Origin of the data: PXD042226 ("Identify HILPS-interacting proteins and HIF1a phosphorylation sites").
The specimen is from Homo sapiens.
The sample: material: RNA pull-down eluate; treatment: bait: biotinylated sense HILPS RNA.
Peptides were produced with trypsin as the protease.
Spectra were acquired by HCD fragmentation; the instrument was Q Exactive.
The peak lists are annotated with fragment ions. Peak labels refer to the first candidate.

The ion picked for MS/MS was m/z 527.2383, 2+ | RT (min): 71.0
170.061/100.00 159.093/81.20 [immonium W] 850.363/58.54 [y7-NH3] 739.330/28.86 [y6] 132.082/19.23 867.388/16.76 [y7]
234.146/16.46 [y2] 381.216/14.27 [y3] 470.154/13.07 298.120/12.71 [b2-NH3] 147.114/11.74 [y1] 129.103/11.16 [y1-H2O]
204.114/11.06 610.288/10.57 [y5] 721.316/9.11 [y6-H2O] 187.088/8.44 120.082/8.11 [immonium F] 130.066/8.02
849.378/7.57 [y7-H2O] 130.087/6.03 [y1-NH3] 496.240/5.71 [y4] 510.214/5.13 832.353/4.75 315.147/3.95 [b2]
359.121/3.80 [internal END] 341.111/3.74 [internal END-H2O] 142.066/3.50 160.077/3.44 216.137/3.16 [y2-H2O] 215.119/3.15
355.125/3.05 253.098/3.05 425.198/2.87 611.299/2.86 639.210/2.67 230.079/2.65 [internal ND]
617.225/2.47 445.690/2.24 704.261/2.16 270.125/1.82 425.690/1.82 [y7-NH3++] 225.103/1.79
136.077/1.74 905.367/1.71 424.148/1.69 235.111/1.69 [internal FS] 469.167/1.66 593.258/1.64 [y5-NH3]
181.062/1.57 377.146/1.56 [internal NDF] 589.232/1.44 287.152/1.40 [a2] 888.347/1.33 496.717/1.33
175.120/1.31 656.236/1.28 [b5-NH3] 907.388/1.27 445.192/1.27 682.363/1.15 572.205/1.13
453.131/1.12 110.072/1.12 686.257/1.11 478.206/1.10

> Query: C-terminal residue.
It is lysine (K).

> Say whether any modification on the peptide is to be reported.
Nope.

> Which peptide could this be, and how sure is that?
1. WQENDFSK (prob. 0.99)